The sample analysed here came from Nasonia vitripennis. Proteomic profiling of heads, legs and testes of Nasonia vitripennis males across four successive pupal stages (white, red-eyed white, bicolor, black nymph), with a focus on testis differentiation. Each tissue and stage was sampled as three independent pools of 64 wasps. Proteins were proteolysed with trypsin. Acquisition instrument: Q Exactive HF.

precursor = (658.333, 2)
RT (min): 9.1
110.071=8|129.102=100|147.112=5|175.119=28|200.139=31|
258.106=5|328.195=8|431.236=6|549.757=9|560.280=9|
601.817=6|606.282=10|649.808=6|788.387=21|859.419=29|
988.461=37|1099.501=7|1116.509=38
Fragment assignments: y1+ +R 175.119 | y3+ +QQ 431.236 | y4+ +E 560.280 | y6+ +EV 788.387 | y7+ +A 859.419 | y8+ +E 988.461 | y9+ +Q 1116.509 | b2+ +AK 200.139 | b3+ +Q 328.195 | y9-NH3+ 1099.501 | y9-H2O++ 549.757 | precursor-NH3++ 649.808 | internal QE 258.106
Peptide: AKQEAEVEQQR (99%)
Modifications: none; Calculated monoisotopic mass: 1314.6528 Da; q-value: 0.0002; Residues the ladder does not order: A1-K2, E6-V7